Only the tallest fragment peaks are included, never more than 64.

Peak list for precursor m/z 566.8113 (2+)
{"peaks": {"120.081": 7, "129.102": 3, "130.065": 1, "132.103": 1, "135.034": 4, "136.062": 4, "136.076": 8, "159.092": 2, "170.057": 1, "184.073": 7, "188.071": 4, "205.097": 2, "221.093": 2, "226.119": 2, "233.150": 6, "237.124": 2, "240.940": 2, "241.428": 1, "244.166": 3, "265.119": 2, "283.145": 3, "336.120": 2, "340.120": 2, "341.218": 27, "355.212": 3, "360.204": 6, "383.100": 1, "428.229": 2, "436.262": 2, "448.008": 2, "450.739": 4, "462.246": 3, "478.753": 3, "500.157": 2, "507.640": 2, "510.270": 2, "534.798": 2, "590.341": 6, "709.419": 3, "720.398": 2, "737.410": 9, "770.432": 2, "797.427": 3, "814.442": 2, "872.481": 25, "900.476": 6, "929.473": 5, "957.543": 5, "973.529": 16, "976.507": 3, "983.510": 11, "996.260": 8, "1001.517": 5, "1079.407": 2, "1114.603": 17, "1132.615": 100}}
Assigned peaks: 1132.615 prec, 872.481 a7, 973.529 a8, 983.510 b8-H2O, 737.410 b6, 136.076 Imm-Y, 120.081 Imm-F, 360.204 b6-H2O(2+), 590.341 b5, 900.476 b7, 233.150 y2, 1001.517 b8, 450.739 b7(2+), 462.246 b4, 976.507 y8, 709.419 a6, 510.270 int YAKF, 132.103 y1
Interpretation: RAYAKFYTL (0.99)
PTMs: none
Chemical formula: C55H81N13O13
Theoretical neutral mass: 1131.6077 Da
Share of listed intensity explained: 61%
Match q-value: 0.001
Taxon: Homo sapiens
Precursor neutral mass: 1131.608 Da

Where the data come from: The material is from Homo sapiens. Conditions of this sample: material: primary tumor tissue (colon); clinical group: gastrointestinal stromal tumor; extract: HLA class I peptides (W6/32 immunoprecipitation). No enzymatic digestion preceded the measurement of these peptides. Instrument: Orbitrap Ascend.